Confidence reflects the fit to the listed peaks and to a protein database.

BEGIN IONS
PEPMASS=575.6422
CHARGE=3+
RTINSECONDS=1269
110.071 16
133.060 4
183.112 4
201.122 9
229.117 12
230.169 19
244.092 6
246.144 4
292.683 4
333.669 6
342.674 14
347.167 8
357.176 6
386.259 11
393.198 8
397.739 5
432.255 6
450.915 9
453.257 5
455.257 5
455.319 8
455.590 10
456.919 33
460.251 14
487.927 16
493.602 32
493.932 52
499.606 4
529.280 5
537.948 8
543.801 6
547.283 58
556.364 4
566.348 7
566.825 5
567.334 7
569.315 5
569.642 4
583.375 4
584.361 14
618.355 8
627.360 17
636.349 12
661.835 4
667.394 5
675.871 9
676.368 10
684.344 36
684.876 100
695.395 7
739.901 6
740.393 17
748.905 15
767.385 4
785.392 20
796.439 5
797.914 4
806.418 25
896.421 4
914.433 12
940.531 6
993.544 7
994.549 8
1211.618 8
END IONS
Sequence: IDQPK(tmt)ETHSIGRD (0.99)
Formula: C70[13C]4H122N21[15N]O25 | Bonds covered: 11 of 12 | Source protein: Ester hydrolase C11orf54 (C11orf54, Q9H0W9) | Residues: 303-315 | Protein's organism: Homo sapiens | Precursor neutral mass: 1723.905 Da | Order not shown by the fragments: G11-R12
Ion assignments: 347.167 y3 +GRD, 460.251 y4 +I, 547.283 y5 +S, 684.344 y6 +H, 342.674 y6^2, 785.392 y7 +T, 393.198 y7^2, 914.433 y8 +E, 636.349 y9^2 +K(tmt), 684.876 y10^2 +P, 456.919 y10^3, 748.905 y11^2 +Q, 499.606 y11^3, 806.418 y12^2 +D, 537.948 y12^3, 229.117 b2 +ID, 357.176 b3 +Q, 940.531 b6 +PK(tmt)E, 796.439 b12^2, 333.669 y6-18^2, 767.385 y7-18, 896.421 y8-18, 675.871 y10-18^2, 676.368 y10-17^2, 739.901 y11-18^2, 740.393 y11-17^2, 201.122 a2, 569.642 parent-18^3, 244.092 internal-DQ, 455.319 internal-PK(tmt), 566.348 internal-PK(tmt)E-18, 583.375 internal-QPK(tmt), 584.361 internal-PK(tmt)E, 110.071 imm H, 230.169 cleaved tag

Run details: This sample is of Homo sapiens origin. The peptides come from proteins digested with trypsin. Instrument: Orbitrap Fusion Lumos; fragmentation: HCD.